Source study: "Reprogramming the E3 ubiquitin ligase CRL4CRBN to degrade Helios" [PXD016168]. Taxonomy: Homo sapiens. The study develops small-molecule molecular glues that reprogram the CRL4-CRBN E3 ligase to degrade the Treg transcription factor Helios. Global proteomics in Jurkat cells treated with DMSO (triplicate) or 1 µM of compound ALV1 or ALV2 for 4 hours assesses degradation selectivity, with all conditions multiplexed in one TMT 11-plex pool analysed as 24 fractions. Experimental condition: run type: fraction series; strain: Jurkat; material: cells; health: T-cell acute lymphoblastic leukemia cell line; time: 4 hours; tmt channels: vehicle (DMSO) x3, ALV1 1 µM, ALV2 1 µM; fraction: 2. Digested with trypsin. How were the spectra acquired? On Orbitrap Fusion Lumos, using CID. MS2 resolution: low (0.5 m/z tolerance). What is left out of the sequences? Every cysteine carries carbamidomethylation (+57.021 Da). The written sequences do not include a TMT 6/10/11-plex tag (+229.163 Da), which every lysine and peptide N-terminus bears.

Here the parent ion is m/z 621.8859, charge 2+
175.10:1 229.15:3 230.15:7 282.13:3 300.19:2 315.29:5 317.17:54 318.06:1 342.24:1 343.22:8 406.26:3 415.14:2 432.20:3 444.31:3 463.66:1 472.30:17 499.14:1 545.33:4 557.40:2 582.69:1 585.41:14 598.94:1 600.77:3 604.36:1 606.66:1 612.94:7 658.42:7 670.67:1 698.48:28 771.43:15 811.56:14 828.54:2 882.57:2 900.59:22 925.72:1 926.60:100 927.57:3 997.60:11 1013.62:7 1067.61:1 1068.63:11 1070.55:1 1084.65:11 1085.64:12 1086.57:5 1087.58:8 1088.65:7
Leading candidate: IELLIDAAR (firm, 99%)
Precursor mass error: +2.1 ppm
Bond coverage: 8 of 8
Organism: Homo sapiens
Fragment matches: 175.10 = y1 | 229.15 = y2-NH3 | 300.19 = y3-NH3 | 315.29 = a1 | 317.17 = y3 | 343.22 = b1 | 415.14 = y4-NH3 | 432.20 = y4 | 444.31 = a2 | 472.30 = b2 | 545.33 = y5 | 557.40 = a3 | 585.41 = b3 | 612.94 = p-H2O²⁺ | 658.42 = y6 | 698.48 = b4 | 771.43 = y7 | 811.56 = b5 | 882.57 = y8-H2O | 900.59 = y8 | 926.60 = b6 | 927.57 = b6+i | 997.60 = b7 | 1068.63 = b8